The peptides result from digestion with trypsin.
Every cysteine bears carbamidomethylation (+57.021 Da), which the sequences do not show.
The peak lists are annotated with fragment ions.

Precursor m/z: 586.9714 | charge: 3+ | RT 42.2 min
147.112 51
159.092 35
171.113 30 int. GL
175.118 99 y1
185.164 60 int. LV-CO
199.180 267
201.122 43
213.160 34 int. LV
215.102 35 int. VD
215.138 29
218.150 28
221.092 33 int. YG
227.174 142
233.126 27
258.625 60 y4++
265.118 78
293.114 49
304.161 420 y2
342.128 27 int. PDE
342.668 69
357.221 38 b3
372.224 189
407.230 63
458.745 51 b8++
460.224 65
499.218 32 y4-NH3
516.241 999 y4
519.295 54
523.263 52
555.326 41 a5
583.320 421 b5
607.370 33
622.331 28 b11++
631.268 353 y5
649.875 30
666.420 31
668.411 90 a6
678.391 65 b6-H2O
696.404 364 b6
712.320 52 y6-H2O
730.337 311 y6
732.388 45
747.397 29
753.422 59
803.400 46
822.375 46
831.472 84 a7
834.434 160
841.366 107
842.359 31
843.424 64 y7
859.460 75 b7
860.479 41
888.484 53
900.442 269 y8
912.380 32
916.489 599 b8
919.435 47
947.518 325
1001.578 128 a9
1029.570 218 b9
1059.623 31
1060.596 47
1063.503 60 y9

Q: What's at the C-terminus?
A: Residue: arginine (R).

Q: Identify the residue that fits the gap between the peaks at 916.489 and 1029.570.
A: The step is 113.081; leucine or isoleucine (L/I) has residue mass 113.084 and matches it.

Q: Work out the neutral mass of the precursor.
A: By the relation M = (m/z − 1.00728) × 3, M is 1757.892 Da.

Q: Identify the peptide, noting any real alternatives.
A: SRLPEIYGLVDPDER, 0.99

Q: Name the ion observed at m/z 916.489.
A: For m/z 916.489, the assignment is b8: the first 8 residues (SRLPEIYG), charge 1+.

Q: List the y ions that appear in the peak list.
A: y1, y2, y4, y5, y6, y7, y8 and y9.